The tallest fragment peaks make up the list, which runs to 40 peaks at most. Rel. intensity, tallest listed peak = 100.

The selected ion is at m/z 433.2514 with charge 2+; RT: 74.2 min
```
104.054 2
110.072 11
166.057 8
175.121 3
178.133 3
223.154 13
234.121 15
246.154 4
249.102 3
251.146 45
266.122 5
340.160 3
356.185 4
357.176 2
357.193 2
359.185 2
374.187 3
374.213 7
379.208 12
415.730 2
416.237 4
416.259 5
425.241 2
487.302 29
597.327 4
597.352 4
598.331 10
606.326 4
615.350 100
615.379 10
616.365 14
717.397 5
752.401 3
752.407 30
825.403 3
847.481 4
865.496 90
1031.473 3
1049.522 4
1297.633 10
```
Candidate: LHQIQAR
Match confidence: 0.99
PTMs: none
Elemental formula: C37H64N14O10
Error: -5.5 ppm
Cleavages seen: 6 of 6
Protein's organism: Helicobacter pylori
Precursor neutral mass: 864.488 Da
Residues whose order the peaks leave open: none
Fragment matches:
ion	m/z
y1	175.121
y2	246.154
y3	374.213
y4	487.302
y5	615.350
y6	752.407
b2	251.146
b3	379.208
y3-NH3	357.193
y5-NH3	598.331
a2	223.154
p	865.496
int HQ	266.122
imm(H)	110.072

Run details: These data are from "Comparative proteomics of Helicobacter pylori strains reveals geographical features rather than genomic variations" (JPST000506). Sample details: organism: Helicobacter pylori. Peptides were produced with trypsin as the protease.